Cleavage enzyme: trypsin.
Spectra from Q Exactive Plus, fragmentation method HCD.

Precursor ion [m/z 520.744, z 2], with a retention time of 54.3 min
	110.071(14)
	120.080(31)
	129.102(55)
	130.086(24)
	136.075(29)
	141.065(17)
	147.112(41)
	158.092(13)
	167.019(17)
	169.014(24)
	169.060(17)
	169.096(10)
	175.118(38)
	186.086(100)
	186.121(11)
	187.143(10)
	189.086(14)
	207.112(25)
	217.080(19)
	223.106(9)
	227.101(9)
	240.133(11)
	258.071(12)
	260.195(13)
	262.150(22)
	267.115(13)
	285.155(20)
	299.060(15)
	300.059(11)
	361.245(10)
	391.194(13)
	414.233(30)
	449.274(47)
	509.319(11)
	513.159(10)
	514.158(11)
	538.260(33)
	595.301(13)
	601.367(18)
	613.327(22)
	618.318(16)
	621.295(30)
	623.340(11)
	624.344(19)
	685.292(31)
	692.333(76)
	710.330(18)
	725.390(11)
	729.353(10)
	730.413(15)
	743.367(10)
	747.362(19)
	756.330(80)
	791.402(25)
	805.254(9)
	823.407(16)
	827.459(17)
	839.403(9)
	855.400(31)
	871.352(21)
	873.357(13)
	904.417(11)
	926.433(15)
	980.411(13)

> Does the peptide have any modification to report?
Yes, the peptide bears oxidation on M5.

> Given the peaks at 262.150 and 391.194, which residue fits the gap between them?
With a residue mass of 129.043, glutamate (E) matches the gap of 129.044.

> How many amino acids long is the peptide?
Length: 9 residues.

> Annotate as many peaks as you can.
y1: 175.12
y2: 262.15
y3: 391.19
y4: 538.26
y5: 685.29
y6: 756.33
y7: 855.40
b2: 186.09
b3: 285.16
y5-CH4SO: 621.30
y6-CH4SO: 692.33
y7-CH4SO: 791.40
b2-NH3: 169.06
a2: 158.09
Imm-F: 120.08

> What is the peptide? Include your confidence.
1. ANVAM(+15.99)FESR | 0.99